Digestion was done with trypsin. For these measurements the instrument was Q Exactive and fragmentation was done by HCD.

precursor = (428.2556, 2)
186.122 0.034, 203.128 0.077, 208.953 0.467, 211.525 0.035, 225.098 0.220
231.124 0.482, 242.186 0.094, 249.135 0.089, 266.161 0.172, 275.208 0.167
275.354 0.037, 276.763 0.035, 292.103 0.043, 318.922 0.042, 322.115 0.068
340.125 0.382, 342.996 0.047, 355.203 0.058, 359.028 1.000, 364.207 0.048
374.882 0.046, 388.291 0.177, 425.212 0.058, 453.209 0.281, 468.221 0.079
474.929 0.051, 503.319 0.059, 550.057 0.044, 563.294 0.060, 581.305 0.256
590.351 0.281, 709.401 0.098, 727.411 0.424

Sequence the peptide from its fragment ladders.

The uncharged mass of the precursor at m/z 428.2556 (2+) is 854.497 Da.

y series, read from the C-terminus, beginning at water plus a proton (19.018):
y2 275.208: +256.190 = possibly K + K
y3 388.291: +113.083 = L/I
y4 503.319: +115.028 = D
y5 590.351: +87.032 = S
y6 727.411: +137.060 = H
Going from the last y ion to the whole peptide (MH+): 128.09 = K

The b series is read from the N-terminus and starts from a proton (1.007):
b2 266.161: +265.154 = a gap that could be H + K
b4 468.221: +202.060 = a gap that could be A + M, or D + S
b5 581.305: +113.084 = L/I
b6 709.401: +128.096 = K
Between the last b ion and the whole peptide (MH+ - H2O): 128.09 = K

Matched peptide: KHSDLKK. Calculated mass: 854.497 Da. Note that the steps do not separate L from I.

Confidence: 0.99
Interpreted peaks: 249.14 = b2-NH3+, 266.16 = b2+, 275.21 = y2+, 322.12 = int HSD-H2O, 340.13 = int HSD, 355.20 = b6++, 364.21 = y6++, 388.29 = y3+, 453.21 = int HSDL, 468.22 = b4+, 503.32 = y4+, 563.29 = b5-H2O+, 581.31 = b5+, 590.35 = y5+, 709.40 = b6+, 727.41 = y6+